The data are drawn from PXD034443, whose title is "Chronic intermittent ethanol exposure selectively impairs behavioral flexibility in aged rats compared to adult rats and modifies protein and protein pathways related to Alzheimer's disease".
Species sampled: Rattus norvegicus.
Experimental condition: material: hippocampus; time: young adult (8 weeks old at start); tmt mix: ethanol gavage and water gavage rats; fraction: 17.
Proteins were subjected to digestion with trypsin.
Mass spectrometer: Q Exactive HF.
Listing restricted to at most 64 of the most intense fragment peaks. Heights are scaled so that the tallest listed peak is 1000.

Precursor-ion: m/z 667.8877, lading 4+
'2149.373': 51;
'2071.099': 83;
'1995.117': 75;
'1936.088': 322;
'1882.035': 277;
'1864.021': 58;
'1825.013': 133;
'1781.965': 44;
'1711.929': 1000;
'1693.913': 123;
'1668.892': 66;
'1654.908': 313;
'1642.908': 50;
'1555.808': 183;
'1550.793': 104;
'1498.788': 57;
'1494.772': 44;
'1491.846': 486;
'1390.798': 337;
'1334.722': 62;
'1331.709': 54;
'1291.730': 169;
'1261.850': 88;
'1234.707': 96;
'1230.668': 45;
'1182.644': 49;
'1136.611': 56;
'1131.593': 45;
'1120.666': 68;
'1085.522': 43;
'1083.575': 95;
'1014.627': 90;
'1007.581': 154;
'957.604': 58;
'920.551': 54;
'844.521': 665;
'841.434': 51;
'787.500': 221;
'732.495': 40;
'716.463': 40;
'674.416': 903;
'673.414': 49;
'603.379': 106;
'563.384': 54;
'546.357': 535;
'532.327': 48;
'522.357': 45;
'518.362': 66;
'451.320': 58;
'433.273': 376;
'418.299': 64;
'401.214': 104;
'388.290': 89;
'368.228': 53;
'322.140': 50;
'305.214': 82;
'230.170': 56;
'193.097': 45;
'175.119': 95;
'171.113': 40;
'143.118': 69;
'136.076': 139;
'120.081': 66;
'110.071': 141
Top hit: (tmtpro)-GAIQLGIGYTVGNLSSK(tmtpro)PER
ID confidence: firm
Also possible: none found
Formula: C106[13C]14H200N28[15N]4O35
Theoretical neutral mass: 2667.5205 Da
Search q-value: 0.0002
Protein match: Phosphatidylinositol 4-phosphate 5-kinase type-1 gamma (Pip5k1c, Q5I6B8)
Protein positions: 81-100
Organism: Rattus norvegicus
Precursor neutral mass: 2667.522 Da
Labelled peaks:
'2149.373': 51 [?];
'2071.099': 83 [?];
'1995.117': 75 [y16];
'1936.088': 322 [?];
'1882.035': 277 [y15];
'1864.021': 58 [y15-H2O];
'1825.013': 133 [y14];
'1781.965': 44 [?];
'1711.929': 1000 [y13];
'1693.913': 123 [y13-H2O];
'1668.892': 66 [?];
'1654.908': 313 [y12];
'1642.908': 50 [?];
'1555.808': 183 [?];
'1550.793': 104 [?];
'1498.788': 57 [?];
'1494.772': 44 [?];
'1491.846': 486 [y11];
'1390.798': 337 [y10];
'1334.722': 62 [?];
'1331.709': 54 [?];
'1291.730': 169 [y9];
'1261.850': 88 [?];
'1234.707': 96 [y8];
'1230.668': 45 [?];
'1182.644': 49 [?];
'1136.611': 56 [?];
'1131.593': 45 [?];
'1120.666': 68 [y7];
'1085.522': 43 [?];
'1083.575': 95 [?];
'1014.627': 90 [b8];
'1007.581': 154 [y6];
'957.604': 58 [b7];
'920.551': 54 [y5];
'844.521': 665 [b6];
'841.434': 51 [?];
'787.500': 221 [b5];
'732.495': 40 [?];
'716.463': 40 [?];
'674.416': 903 [b4];
'673.414': 49 [?];
'603.379': 106 [?];
'563.384': 54 [?];
'546.357': 535 [b3];
'532.327': 48 [?];
'522.357': 45 [?];
'518.362': 66 [a3];
'451.320': 58 [?];
'433.273': 376 [b2];
'418.299': 64 [?];
'401.214': 104 [y3];
'388.290': 89 [?];
'368.228': 53 [?];
'322.140': 50 [int. GYT];
'305.214': 82 [cleaved tag];
'230.170': 56 [?];
'193.097': 45 [?];
'175.119': 95 [y1];
'171.113': 40 [int. LG];
'143.118': 69 [int. LG-CO];
'136.076': 139 [immonium Y];
'120.081': 66 [?];
'110.071': 141 [?]